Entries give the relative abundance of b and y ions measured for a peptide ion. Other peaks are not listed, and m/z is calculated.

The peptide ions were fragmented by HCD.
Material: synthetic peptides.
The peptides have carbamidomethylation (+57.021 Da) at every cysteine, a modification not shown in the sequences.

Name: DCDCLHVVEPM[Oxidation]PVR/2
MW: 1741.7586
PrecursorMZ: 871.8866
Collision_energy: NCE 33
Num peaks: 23
175.119 39 y1
276.065 35 b2
371.240 22 y3
391.092 30 b3
540.287 21 y9^2
551.122 34 b4
564.726 2 b9^2
596.829 3 y10^2
615.328 56 y5
664.207 19 b5
676.844 12 y11^2
734.358 4 y12^2
744.371 33 y6
801.265 100 b6
814.373 14 y13^2
843.439 67 y7
900.334 61 b7
942.508 42 y8
999.402 34 b8
1079.567 29 y9
1128.445 30 b9
1372.533 4 b11
1467.708 2 y12

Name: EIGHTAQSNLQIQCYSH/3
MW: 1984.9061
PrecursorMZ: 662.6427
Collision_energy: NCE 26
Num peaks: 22
156.077 15 y1
243.109 18 y2
243.134 7 b2
347.634 10 y5^2
404.176 19 y6^2
406.172 24 y3
468.206 13 y7^2
469.720 26 b9^2
526.262 50 b10^2
566.203 59 y4
581.769 21 y9^2
590.291 17 b11^2
694.261 66 y5
737.358 24 b7
807.345 100 y6
824.390 11 b8
935.404 50 y7
938.433 51 b9
1048.488 11 y8
1051.517 30 b10
1162.531 11 y9
1179.575 16 b11

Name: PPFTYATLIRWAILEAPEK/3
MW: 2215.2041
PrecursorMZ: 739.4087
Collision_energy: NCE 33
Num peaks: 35
147.113 31 y1
195.113 8 b2
276.155 8 y2
342.181 9 b3
373.208 100 y3
443.229 7 b4
444.245 53 y4
573.288 9 y5
580.827 8 b10^2
606.292 3 b5
663.382 3 y11^2
673.866 3 b11^2
677.329 4 b6
686.372 10 y6
709.385 19 b12^2
719.924 3 y12^2
765.927 29 b13^2
770.448 11 y13^2
778.377 2 b7
799.456 4 y7
805.967 14 y14^2
822.469 24 b14^2
870.493 3 y8
886.990 71 b15^2
887.499 86 y15^2
891.461 3 b8
922.509 38 b16^2
938.022 46 y16^2
1004.545 2 b9
1011.557 32 y17^2
1035.557 8 b18^2
1056.572 4 y9
1060.083 39 y18^2
1325.758 2 y11
1530.847 1 b13

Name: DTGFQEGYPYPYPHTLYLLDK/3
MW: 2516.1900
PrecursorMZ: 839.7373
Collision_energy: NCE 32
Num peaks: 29
147.113 25 y1
217.082 31 b2
262.140 44 y2
274.103 40 b3
375.224 22 y3
421.172 23 b4
488.308 16 y4
501.785 12 y8^2
549.230 10 b5
550.311 79 y9^2
631.843 9 y10^2
651.371 12 y5
678.273 6 b6
680.369 86 y11^2
735.294 6 b7
761.901 20 y12^2
764.455 12 y6
810.427 50 y13^2
865.503 26 y7
891.959 11 y14^2
898.358 9 b8
920.469 5 y15^2
984.991 5 y16^2
1002.562 14 y8
1099.615 100 y9
1262.678 14 y10
1359.731 98 y11
1522.794 12 y12
1619.847 24 y13